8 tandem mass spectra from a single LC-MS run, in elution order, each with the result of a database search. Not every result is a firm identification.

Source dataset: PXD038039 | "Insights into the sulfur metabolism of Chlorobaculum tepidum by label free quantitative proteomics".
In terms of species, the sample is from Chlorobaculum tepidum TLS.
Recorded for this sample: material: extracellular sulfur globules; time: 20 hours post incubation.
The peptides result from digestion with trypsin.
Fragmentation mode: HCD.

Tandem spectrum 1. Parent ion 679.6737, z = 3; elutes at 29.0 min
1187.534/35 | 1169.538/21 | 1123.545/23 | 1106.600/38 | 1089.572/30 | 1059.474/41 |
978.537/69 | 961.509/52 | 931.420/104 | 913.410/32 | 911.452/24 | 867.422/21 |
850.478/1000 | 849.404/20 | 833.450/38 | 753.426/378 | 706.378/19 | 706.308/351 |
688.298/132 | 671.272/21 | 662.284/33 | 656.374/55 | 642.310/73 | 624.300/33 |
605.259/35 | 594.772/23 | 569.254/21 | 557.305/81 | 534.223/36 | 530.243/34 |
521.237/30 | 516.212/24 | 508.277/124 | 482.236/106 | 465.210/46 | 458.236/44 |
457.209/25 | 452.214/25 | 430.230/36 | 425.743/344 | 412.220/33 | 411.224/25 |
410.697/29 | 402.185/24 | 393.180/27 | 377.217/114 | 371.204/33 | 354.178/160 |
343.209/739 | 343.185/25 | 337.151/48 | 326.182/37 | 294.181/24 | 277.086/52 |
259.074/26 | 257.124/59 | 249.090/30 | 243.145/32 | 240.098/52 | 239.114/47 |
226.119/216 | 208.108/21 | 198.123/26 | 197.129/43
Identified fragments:
m/z 343.209: y3
m/z 458.236: y4
m/z 557.305: y5
m/z 656.374: y6
m/z 753.426: y7
m/z 377.217: y7(2+)
m/z 850.478: y8
m/z 425.743: y8(2+)
m/z 978.537: y9
m/z 1106.600: y10
m/z 277.086: b2
m/z 534.223: b4
m/z 605.259: b5
m/z 706.308: b6
m/z 402.185: b7(2+)
m/z 931.420: b8
m/z 1059.474: b9
m/z 530.243: b9(2+)
m/z 1187.534: b10
m/z 326.182: y3-NH3
m/z 833.450: y8-NH3
m/z 961.509: y9-NH3
m/z 1089.572: y10-NH3
m/z 259.074: b2-H2O
m/z 516.212: b4-H2O
m/z 642.310: b6-CH4SO
m/z 688.298: b6-H2O
m/z 393.180: b7-H2O(2+)
m/z 867.422: b8-CH4SO
m/z 913.410: b8-H2O
m/z 457.209: b8-H2O(2+)
m/z 521.237: b9-H2O(2+)
m/z 1123.545: b10-CH4SO
m/z 249.090: a2
m/z 197.129: int(PV)
m/z 198.123: int(PQ-CO)
m/z 226.119: int(PQ)
m/z 257.124: int(QQ)
m/z 294.181: int(PPV)
m/z 354.178: int(PQQ)
m/z 411.224: int(PVVD)
m/z 430.230: int(KEAT)
m/z 482.236: int(PQQQ)
m/z 508.277: int(PPVVD)
Peptide matches: {"M(ox)EKEATPQQQPPVVDPAR": 0.99}

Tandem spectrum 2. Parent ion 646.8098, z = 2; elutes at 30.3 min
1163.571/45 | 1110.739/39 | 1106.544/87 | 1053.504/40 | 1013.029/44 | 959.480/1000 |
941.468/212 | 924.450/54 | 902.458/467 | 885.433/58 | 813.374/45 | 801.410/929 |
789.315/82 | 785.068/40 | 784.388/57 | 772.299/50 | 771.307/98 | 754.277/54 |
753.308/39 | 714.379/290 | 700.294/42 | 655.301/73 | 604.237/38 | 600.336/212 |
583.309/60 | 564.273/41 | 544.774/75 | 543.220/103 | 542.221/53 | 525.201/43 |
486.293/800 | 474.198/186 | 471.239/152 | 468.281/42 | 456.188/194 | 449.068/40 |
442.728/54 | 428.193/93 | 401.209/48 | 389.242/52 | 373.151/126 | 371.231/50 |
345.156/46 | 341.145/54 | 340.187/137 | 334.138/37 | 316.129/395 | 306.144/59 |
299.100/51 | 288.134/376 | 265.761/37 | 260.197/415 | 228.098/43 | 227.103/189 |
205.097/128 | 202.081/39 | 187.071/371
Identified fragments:
m/z 260.197: y2
m/z 389.242: y3
m/z 486.293: y4
m/z 600.336: y5
m/z 714.379: y6
m/z 801.410: y7
m/z 401.209: y7(2+)
m/z 902.458: y8
m/z 959.480: y9
m/z 1106.544: y10
m/z 1163.571: y11
m/z 187.071: b2
m/z 334.138: b3
m/z 371.231: y3-H2O
m/z 468.281: y4-H2O
m/z 583.309: y5-NH3
m/z 784.388: y7-NH3
m/z 885.433: y8-NH3
m/z 442.728: y8-H2O(2+)
m/z 941.468: y9-H2O
m/z 471.239: y9-H2O(2+)
m/z 544.774: y10-H2O(2+)
m/z 316.129: b3-H2O
m/z 373.151: b4-H2O
m/z 474.198: b5-H2O
m/z 789.315: b8-H2O
m/z 306.144: a3
m/z 202.081: int(SN)
m/z 205.097: int(GF)
m/z 227.103: int(PE)
m/z 340.187: int(PEI)
m/z 341.145: int(NPE)
Peptide matches: {"EGFGTSNNPEIK": 0.99}

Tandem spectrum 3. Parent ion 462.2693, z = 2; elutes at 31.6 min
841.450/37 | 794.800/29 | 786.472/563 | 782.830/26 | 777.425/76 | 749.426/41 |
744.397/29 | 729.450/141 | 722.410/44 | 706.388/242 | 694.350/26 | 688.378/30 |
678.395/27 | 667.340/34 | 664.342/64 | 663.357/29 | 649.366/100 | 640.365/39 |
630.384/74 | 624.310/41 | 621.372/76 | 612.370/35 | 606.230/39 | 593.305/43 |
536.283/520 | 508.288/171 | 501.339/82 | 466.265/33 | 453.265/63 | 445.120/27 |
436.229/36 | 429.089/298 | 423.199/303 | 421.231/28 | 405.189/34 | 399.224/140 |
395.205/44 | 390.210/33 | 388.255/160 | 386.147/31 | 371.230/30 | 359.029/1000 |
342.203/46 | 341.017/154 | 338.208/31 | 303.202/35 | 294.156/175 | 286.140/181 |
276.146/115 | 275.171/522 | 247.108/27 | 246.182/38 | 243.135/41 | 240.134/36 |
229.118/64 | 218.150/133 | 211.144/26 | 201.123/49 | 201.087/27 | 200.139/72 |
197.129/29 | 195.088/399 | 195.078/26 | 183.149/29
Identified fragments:
m/z 218.150: y2
m/z 275.171: y3
m/z 388.255: y4
m/z 501.339: y5
m/z 630.384: y6
m/z 729.450: y7
m/z 786.472: y8
m/z 195.088: b2
m/z 294.156: b3
m/z 423.199: b4
m/z 536.283: b5
m/z 649.366: b6
m/z 706.388: b7
m/z 777.425: b8
m/z 200.139: y2-H2O
m/z 201.123: y2-NH3
m/z 371.230: y4-NH3
m/z 612.370: y6-H2O
m/z 276.146: b3-H2O
m/z 405.189: b4-H2O
m/z 688.378: b7-H2O
m/z 395.205: a4
m/z 508.288: a5
m/z 621.372: a6
m/z 678.395: a7
m/z 749.426: a8
m/z 453.265: prec-H2O(2+)
m/z 229.118: int(VE)
m/z 243.135: int(EL)
m/z 286.140: int(GVE)
m/z 342.203: int(VEL)
m/z 399.224: int(GVEL)
Peptide matches: {"HGVELIGAK": 0.99}

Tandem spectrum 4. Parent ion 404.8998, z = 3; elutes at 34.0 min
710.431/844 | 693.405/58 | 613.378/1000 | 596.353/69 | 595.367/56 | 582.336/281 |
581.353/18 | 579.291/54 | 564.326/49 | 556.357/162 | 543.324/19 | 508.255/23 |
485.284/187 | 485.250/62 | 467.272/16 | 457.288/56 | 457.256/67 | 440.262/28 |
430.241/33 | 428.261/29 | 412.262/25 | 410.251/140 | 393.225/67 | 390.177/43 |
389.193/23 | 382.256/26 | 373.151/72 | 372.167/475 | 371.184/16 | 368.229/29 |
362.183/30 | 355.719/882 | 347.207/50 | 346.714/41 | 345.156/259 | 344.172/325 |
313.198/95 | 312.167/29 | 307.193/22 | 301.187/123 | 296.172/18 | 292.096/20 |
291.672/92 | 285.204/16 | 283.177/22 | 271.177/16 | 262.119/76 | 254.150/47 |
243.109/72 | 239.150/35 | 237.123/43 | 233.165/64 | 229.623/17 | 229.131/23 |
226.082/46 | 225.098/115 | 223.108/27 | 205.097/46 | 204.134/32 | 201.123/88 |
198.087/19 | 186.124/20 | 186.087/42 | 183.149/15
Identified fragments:
m/z 204.134: y2
m/z 301.187: y3
m/z 457.288: y4
m/z 556.357: y5
m/z 613.378: y6
m/z 307.193: y6(2+)
m/z 710.431: y7
m/z 355.719: y7(2+)
m/z 412.262: y8(2+)
m/z 186.087: b2
m/z 243.109: b3
m/z 390.177: b4
m/z 186.124: y2-H2O
m/z 283.177: y3-H2O
m/z 440.262: y4-NH3
m/z 596.353: y6-NH3
m/z 693.405: y7-NH3
m/z 347.207: y7-NH3(2+)
m/z 225.098: b3-H2O
m/z 226.082: b3-NH3
m/z 372.167: b4-H2O
m/z 373.151: b4-NH3
m/z 485.250: b5-H2O
m/z 362.183: a4
m/z 205.097: int(GF)
m/z 254.150: int(PGV)
m/z 262.119: int(GGF)
m/z 313.198: int(GVR)
m/z 410.251: int(PGVR)
m/z 564.326: int(PGVRPG)
Peptide matches: {"QGGFIPGVRPGK": 0.99}

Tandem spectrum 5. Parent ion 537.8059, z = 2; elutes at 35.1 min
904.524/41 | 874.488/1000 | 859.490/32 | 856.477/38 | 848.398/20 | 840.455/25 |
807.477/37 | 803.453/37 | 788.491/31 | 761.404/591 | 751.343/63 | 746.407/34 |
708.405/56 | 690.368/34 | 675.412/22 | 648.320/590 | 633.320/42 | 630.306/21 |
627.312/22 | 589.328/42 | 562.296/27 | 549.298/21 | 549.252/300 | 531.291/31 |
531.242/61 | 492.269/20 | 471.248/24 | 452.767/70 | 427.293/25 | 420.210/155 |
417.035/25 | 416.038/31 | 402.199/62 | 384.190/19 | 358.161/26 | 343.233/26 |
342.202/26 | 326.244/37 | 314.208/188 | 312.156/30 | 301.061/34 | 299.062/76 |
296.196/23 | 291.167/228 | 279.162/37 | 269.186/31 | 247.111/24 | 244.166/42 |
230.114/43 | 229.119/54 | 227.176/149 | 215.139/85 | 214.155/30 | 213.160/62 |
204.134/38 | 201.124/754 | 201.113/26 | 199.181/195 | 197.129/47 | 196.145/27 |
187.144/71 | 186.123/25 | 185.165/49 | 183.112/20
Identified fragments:
m/z 204.134: y2
m/z 291.167: y3
m/z 420.210: y4
m/z 549.252: y5
m/z 648.320: y6
m/z 761.404: y7
m/z 874.488: y8
m/z 201.124: b2
m/z 314.208: b3
m/z 427.293: b4
m/z 186.123: y2-H2O
m/z 402.199: y4-H2O
m/z 531.242: y5-H2O
m/z 630.306: y6-H2O
m/z 856.477: y8-H2O
m/z 183.112: b2-H2O
m/z 296.196: b3-H2O
m/z 185.165: int(VL-CO)
m/z 199.181: int(LL-CO)
m/z 213.160: int(VL)
m/z 227.176: int(LL)
m/z 229.119: int(VE)
m/z 326.244: int(VLL)
m/z 342.202: int(LVE)
m/z 358.161: int(VEE)
m/z 471.248: int(LVEE)
Peptide matches: {"TVLLVEESGK": 0.99}

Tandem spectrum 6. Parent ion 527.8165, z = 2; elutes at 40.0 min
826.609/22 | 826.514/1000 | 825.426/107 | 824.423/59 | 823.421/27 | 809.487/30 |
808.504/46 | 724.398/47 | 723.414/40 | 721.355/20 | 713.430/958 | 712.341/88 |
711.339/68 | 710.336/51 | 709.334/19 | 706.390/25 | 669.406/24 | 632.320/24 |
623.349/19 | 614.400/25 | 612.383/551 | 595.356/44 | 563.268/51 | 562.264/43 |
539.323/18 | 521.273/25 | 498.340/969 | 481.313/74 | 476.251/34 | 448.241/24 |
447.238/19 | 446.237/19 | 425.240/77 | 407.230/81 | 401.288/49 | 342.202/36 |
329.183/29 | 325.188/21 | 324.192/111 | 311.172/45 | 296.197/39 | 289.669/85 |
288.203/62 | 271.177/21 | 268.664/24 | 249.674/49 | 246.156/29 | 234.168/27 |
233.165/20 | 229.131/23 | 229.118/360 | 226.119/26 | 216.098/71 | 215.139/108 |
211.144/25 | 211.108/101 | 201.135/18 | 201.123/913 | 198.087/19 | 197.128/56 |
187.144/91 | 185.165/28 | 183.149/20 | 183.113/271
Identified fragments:
m/z 288.203: y2
m/z 401.288: y3
m/z 498.340: y4
m/z 249.674: y4(2+)
m/z 612.383: y5
m/z 713.430: y6
m/z 826.514: y7
m/z 229.118: b2
m/z 342.202: b3
m/z 271.177: y2-NH3
m/z 481.313: y4-NH3
m/z 595.356: y5-NH3
m/z 808.504: y7-H2O
m/z 809.487: y7-NH3
m/z 211.108: b2-H2O
m/z 324.192: b3-H2O
m/z 425.240: b4-H2O
m/z 201.123: a2
m/z 183.149: int(PL-CO)
m/z 187.144: int(LT-CO)
m/z 197.128: int(LT-H2O)
m/z 198.087: int(TN-H2O)
m/z 211.144: int(PL)
m/z 215.139: int(LT)
m/z 216.098: int(TN)
m/z 311.172: int(LTN-H2O)
m/z 325.188: int(NPL)
m/z 329.183: int(LTN)
Peptide matches: {"EVLTNPLIR": 0.99}

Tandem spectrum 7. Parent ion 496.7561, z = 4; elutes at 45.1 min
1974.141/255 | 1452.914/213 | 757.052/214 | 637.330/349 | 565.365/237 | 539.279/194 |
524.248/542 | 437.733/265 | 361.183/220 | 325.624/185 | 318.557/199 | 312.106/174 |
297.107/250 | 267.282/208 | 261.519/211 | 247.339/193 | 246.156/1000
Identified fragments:
m/z 246.156: y2
m/z 361.183: y3
m/z 524.248: y4
m/z 637.330: y5
Peptide matches: {"KDKAEEVDFATLLYDAR": 0.90}

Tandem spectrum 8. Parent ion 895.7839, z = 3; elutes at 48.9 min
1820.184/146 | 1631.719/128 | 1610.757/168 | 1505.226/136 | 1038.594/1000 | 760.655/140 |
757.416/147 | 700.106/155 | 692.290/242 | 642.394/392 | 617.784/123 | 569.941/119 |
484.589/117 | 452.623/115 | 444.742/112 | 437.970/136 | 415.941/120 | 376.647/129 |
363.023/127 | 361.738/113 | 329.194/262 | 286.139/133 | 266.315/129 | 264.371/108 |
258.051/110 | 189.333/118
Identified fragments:
m/z 329.194: y3
m/z 642.394: y6
m/z 757.416: y7
m/z 1038.594: y10
m/z 286.139: b3
Peptide matches: {"VADAESLFAQNAETEAPALDLSLPGR": 0.60}